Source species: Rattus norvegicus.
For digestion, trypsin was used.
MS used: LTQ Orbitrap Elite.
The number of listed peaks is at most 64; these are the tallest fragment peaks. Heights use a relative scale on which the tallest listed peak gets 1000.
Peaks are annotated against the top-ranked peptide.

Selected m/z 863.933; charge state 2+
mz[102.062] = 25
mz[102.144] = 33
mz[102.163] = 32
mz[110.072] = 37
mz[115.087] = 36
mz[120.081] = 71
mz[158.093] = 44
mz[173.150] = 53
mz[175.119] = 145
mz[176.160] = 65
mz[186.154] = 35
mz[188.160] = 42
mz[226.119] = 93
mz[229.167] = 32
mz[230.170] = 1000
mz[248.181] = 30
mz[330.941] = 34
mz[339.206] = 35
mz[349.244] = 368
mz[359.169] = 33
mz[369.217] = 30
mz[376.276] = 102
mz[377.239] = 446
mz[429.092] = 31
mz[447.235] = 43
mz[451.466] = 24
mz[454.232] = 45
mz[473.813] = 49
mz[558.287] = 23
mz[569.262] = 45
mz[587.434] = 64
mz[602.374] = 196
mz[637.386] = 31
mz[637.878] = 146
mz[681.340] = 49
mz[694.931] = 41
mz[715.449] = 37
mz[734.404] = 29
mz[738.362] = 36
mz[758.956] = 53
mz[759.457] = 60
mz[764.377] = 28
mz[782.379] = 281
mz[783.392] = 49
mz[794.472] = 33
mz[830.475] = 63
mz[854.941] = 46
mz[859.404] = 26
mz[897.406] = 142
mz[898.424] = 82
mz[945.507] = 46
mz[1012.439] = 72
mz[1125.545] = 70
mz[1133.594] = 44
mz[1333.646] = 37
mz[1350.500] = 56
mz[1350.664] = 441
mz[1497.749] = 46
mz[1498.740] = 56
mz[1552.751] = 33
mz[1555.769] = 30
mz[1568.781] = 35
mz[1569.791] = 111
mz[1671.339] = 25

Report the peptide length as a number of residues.
The peptide has 13 residues.

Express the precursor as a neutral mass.
The expression (m/z − 1.00728) × 2 evaluates to 1725.851 Da.

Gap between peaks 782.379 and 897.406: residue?
The observed gap, 115.027, agrees with the residue mass of aspartate (D), 115.027.

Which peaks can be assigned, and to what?
175.12: y1
447.24: y4
681.34: y6
782.38: y7
897.41: y8
1012.44: y9
377.24: b1
1552.75: b12
158.09: y1-NH3
359.17: y3-NH3
764.38: y7-H2O
349.24: a1
854.94: prec-H2O 2+
339.21: internal PQL
454.23: internal PQLD
569.26: internal PQLDD
120.08: F immonium
230.17: intact tag

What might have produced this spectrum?
[+229.1629]-FPQLDDTSFANSR [99%]

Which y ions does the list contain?
y1, y4, y6, y7, y8 and y9.

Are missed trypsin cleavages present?
No missed cleavages.

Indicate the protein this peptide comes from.
Fatty acid synthase (Fasn, P12785), residues 1706 to 1718.